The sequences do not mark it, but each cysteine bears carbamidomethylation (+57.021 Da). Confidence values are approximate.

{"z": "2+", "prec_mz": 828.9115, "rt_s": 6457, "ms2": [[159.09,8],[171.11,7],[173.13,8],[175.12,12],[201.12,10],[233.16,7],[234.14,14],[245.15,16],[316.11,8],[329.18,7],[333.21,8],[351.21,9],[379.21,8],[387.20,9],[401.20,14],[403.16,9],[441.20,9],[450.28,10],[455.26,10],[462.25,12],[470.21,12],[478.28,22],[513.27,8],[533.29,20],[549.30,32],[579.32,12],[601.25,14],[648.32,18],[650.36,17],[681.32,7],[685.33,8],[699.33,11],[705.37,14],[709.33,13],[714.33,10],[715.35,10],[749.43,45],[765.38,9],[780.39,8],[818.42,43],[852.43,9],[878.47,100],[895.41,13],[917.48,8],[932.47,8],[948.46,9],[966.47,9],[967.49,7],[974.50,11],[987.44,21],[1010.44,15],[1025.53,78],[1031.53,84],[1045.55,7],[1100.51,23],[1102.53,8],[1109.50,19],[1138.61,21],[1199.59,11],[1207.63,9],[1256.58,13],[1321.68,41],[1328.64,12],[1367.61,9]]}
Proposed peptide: QSIEVICLLMCYK (fairly high)
Modified residues: only the fixed ones; Molecular formula: C72H121N17O21S3; Monoisotopic mass: 1655.8085 Da; Mass error: -0.0 ppm; Intensity explained: 11%; Bond coverage: 7 of 12; Order not fixed by the main ion series: Q1-I3, C7-L8, C11-K13
Fragment matches:
y3 470.21
y4 601.25
y5 714.33
y7 987.44
y8 1100.51
y9 1199.59
y10 1328.64
b3 329.18
b4-NH3 441.20
Probable co-eluting peptide: LGAHVTAVEFLNSIGGVGIDAEVSK, 3+, precursor 828.44. Ions: b2 171.11, y2 234.14, y3 333.21, b4 379.21, y4 462.25, b5 478.28, y5 533.29, b6 579.32, y6 648.32, b8 749.43, y8 818.42, b9 878.47, y11 1031.53

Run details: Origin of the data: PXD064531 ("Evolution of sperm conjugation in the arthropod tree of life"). Enzymatic digestion was performed using trypsin. Mass spectrometer used: Orbitrap Fusion Lumos.